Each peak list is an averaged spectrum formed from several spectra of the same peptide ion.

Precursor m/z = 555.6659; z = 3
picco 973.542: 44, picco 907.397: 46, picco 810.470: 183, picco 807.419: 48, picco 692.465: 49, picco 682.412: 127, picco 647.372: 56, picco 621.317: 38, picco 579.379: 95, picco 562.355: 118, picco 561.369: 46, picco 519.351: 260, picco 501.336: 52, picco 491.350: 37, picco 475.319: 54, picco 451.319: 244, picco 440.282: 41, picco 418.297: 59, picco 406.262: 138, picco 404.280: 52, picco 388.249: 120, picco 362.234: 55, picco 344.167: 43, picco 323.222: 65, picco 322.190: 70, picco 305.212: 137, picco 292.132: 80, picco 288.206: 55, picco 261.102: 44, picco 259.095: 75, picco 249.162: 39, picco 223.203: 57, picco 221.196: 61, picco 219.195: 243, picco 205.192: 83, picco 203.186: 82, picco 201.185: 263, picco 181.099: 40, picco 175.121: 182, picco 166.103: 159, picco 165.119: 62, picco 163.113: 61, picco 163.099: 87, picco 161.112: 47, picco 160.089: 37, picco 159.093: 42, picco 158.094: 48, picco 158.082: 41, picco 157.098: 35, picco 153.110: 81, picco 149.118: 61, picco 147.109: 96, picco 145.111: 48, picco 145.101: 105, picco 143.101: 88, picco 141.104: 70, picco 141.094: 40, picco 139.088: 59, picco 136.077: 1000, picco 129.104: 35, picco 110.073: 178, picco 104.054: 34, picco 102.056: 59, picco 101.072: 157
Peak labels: y1 = 451.319, y2 = 579.379, y3 = 692.465, b1 = 406.262, b2 = 519.351, b3 = 682.412, b4 = 810.470, b5 = 973.542, y2-H2O = 561.369, y2-NH3 = 562.355, b2-H2O = 501.336, a2 = 491.350, Q immonium = 101.072, Y immonium = 136.077, whole tag = 305.212
Sequence: [+304.2054]-TIYQYLQK[+304.2054] (99%)
Monoisotopic mass: 1663.9759 Da | Backbone bonds with an ion: 7 of 7 | Source protein: Phosphoadenosine 5'-phosphosulfate reductase (cysH, P17854) | Residues: 189-196 | Protein's organism: Escherichia coli

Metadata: The material is from Escherichia coli. Fragmentation mode: HCD.